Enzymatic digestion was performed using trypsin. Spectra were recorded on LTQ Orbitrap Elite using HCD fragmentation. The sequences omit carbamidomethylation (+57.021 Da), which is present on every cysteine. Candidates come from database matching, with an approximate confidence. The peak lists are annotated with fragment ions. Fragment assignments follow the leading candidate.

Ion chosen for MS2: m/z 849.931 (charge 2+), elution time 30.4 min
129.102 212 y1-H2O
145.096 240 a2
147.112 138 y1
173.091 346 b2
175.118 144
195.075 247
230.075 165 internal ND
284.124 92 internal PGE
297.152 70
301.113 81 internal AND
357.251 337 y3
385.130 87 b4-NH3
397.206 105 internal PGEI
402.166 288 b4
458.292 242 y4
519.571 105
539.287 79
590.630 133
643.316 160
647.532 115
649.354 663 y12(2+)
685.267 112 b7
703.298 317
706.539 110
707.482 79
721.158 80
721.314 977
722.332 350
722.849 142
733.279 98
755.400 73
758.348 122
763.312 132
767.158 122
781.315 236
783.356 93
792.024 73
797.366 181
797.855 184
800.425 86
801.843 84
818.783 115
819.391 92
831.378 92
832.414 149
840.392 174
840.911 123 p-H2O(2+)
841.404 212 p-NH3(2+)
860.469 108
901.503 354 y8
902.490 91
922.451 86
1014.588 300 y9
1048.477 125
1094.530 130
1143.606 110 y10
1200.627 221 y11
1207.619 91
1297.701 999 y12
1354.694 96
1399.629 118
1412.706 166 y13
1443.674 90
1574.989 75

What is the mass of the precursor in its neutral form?
Result 1697.847 Da; calc: (m/z − 1.00728) × 2.

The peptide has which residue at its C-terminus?
K = lysine.

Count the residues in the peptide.
It has 16 residues.

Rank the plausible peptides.
TANDPGEITNEVTPIK
Probability: 99%
Next best: none close

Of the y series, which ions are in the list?
y1, y3, y4, y8, y9, y10, y11, y12 and y13.

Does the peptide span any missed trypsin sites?
None present.